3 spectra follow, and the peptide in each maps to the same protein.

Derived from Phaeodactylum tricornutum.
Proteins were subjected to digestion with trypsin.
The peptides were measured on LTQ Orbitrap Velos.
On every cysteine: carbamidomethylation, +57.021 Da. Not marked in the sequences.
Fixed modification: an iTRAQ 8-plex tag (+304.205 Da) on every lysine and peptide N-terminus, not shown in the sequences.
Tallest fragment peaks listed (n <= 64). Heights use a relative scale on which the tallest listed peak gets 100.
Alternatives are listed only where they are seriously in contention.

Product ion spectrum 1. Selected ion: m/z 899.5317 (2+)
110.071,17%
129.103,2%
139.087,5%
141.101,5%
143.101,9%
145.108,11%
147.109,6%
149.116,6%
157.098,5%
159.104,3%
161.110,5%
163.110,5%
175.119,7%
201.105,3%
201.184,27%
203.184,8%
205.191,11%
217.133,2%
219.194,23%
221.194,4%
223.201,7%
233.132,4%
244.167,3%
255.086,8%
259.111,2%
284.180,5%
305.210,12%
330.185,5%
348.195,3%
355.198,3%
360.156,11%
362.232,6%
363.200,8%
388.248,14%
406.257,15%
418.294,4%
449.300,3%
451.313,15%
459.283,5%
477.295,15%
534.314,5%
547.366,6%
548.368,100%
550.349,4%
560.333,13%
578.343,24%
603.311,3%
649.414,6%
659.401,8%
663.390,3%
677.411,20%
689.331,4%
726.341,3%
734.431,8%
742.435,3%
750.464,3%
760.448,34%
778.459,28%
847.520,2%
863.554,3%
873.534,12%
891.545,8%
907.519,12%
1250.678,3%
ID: TATVTIPFDPK
Confidence: 99%
Fragment annotation:
110.071,17% none
129.103,2% none
139.087,5% none
141.101,5% none
143.101,9% none
145.108,11% none
147.109,6% none
149.116,6% none
157.098,5% none
159.104,3% none
161.110,5% none
163.110,5% none
175.119,7% none
201.105,3% none
201.184,27% none
203.184,8% none
205.191,11% none
217.133,2% none
219.194,23% none
221.194,4% none
223.201,7% none
233.132,4% none
244.167,3% none
255.086,8% none
259.111,2% none
284.180,5% none
305.210,12% whole tag
330.185,5% none
348.195,3% none
355.198,3% none
360.156,11% internal-PFD
362.232,6% none
363.200,8% none
388.248,14% none
406.257,15% b1+
418.294,4% none
449.300,3% a2+
451.313,15% y1+
459.283,5% b2-H2O+
477.295,15% b2+
534.314,5% none
547.366,6% none
548.368,100% y2+
550.349,4% a3+
560.333,13% b3-H2O+
578.343,24% b3+
603.311,3% none
649.414,6% a4+
659.401,8% b4-H2O+
663.390,3% y3+
677.411,20% b4+
689.331,4% none
726.341,3% none
734.431,8% none
742.435,3% none
750.464,3% a5+
760.448,34% b5-H2O+
778.459,28% b5+
847.520,2% none
863.554,3% none
873.534,12% b6-H2O+
891.545,8% b6+
907.519,12% y5+
1250.678,3% b9+

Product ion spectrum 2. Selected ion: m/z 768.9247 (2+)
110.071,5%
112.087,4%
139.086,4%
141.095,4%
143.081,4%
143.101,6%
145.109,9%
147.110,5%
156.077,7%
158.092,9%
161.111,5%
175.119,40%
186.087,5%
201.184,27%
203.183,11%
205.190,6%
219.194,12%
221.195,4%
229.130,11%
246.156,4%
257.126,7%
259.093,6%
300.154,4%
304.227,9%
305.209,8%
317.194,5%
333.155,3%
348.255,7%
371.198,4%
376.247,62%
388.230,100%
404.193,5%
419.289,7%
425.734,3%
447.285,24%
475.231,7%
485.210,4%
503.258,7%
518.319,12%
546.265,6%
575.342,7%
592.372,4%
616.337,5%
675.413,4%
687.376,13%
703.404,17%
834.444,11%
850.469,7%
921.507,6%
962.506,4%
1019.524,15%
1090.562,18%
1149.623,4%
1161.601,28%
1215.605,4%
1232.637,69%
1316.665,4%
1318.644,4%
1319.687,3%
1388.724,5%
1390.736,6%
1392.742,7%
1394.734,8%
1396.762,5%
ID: AAAGQFALDAAAR
Confidence: 99%
Fragment annotation:
110.071,5% none
112.087,4% imm R-NH3
139.086,4% none
141.095,4% none
143.081,4% internal-AA
143.101,6% none
145.109,9% none
147.110,5% none
156.077,7% none
158.092,9% y1-NH3+
161.111,5% none
175.119,40% y1+
186.087,5% internal-GQ
201.184,27% none
203.183,11% none
205.190,6% none
219.194,12% none
221.195,4% none
229.130,11% y2-NH3+
246.156,4% y2+
257.126,7% internal-AGQ
259.093,6% none
300.154,4% internal-ALD
304.227,9% none
305.209,8% none
317.194,5% y3+
333.155,3% internal-GQF
348.255,7% a1+
371.198,4% y4-NH3+
376.247,62% b1+
388.230,100% y4+
404.193,5% internal-AGQF
419.289,7% a2+
425.734,3% none
447.285,24% b2+
475.231,7% none
485.210,4% none
503.258,7% y5+
518.319,12% b3+
546.265,6% none
575.342,7% b4+
592.372,4% none
616.337,5% y6+
675.413,4% none
687.376,13% y7+
703.404,17% b5+
834.444,11% y8+
850.469,7% b6+
921.507,6% b7+
962.506,4% y9+
1019.524,15% y10+
1090.562,18% y11+
1149.623,4% b9+
1161.601,28% y12+
1215.605,4% none
1232.637,69% none
1316.665,4% none
1318.644,4% none
1319.687,3% none
1388.724,5% none
1390.736,6% none
1392.742,7% none
1394.734,8% none
1396.762,5% none

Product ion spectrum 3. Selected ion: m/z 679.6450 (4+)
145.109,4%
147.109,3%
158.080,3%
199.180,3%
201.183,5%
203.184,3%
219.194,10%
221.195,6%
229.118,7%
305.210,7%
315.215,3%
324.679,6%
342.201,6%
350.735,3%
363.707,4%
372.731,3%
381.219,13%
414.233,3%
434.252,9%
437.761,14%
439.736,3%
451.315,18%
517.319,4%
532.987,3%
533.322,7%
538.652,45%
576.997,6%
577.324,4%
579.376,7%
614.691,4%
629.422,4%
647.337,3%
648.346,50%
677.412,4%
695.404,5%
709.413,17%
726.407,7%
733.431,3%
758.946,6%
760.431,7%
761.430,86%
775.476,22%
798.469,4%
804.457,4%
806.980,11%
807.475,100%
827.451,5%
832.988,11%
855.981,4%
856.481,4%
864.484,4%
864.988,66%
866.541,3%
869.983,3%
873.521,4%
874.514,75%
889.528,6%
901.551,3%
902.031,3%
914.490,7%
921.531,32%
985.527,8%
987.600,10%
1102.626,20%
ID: EVDLLIDPVKASTM(+15.99)QK
Confidence: 99%
Fragment annotation:
145.109,4% none
147.109,3% none
158.080,3% none
199.180,3% none
201.183,5% none
203.184,3% none
219.194,10% none
221.195,6% none
229.118,7% internal-DL
305.210,7% whole tag
315.215,3% none
324.679,6% none
342.201,6% internal-DLL
350.735,3% none
363.707,4% y3++
372.731,3% none
381.219,13% none
414.233,3% y4++
434.252,9% b1+
437.761,14% none
439.736,3% none
451.315,18% y1+
517.319,4% none
532.987,3% none
533.322,7% b2+
538.652,45% y9+++
576.997,6% y10+++
577.324,4% none
579.376,7% y2+
614.691,4% y11+++
629.422,4% internal-PVK
647.337,3% none
648.346,50% b3+
677.412,4% y7-CH4SO++
695.404,5% none
709.413,17% y7++
726.407,7% y3+
733.431,3% a4+
758.946,6% y8++
760.431,7% none
761.430,86% b4+
775.476,22% y9-CH4SO++
798.469,4% y9-H2O++
804.457,4% none
806.980,11% none
807.475,100% y9++
827.451,5% y4+
832.988,11% y10-CH4SO++
855.981,4% y10-H2O++
856.481,4% y10-NH3++
864.484,4% none
864.988,66% y10++
866.541,3% none
869.983,3% none
873.521,4% none
874.514,75% b5+
889.528,6% y11-CH4SO++
901.551,3% b11++
902.031,3% none
914.490,7% y5+
921.531,32% y11++
985.527,8% y6+
987.600,10% b6+
1102.626,20% b7+

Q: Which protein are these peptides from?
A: Aminopeptidase (PHATRDRAFT_29758, B7G824).

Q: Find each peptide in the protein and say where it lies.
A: AAAGQFALDAAAR (246-258), EVDLLIDPVKASTMQK (299-314), TATVTIPFDPK (534-544).

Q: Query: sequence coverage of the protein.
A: 4% of the sequence (40 out of 895 residues).